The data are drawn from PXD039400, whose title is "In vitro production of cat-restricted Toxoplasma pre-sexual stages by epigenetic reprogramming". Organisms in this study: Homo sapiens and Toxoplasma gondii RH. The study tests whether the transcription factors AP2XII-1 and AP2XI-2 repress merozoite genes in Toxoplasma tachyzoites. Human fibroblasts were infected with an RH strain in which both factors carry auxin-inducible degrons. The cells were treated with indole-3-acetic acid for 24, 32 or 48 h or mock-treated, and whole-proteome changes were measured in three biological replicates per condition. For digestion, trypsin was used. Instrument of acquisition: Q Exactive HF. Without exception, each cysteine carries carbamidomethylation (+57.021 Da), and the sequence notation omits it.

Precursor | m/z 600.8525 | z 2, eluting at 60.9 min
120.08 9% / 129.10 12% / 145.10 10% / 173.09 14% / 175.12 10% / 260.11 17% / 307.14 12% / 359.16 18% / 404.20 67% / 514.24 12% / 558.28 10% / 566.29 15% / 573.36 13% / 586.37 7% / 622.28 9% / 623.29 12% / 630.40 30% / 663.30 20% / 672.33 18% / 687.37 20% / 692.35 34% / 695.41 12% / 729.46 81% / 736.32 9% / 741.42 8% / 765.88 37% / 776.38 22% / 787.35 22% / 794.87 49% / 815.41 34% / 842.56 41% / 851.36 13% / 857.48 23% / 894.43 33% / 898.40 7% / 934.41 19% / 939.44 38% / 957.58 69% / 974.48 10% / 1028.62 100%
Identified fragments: {"129.10": "y1-H2O", "145.10": "a2", "173.09": "b2", "359.16": "b4", "630.40": "y6", "729.46": "y7", "842.56": "y8", "957.58": "y9", "1028.62": "y10"}
Top candidate: TAADIVNGALKK
Estimated confidence: fairly high
Other candidates: nothing close
Calculated mass: 1199.6874 Da | Precursor error: +2.5 ppm | Cleavages seen: 5 of 11 | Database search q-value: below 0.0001 | From protein: Proliferation-associated protein 2G4, putative (BN1205_109470, B9QP72) | Protein positions: 85-96 | Organism: Toxoplasma gondii | Precursor neutral mass: 1199.690 Da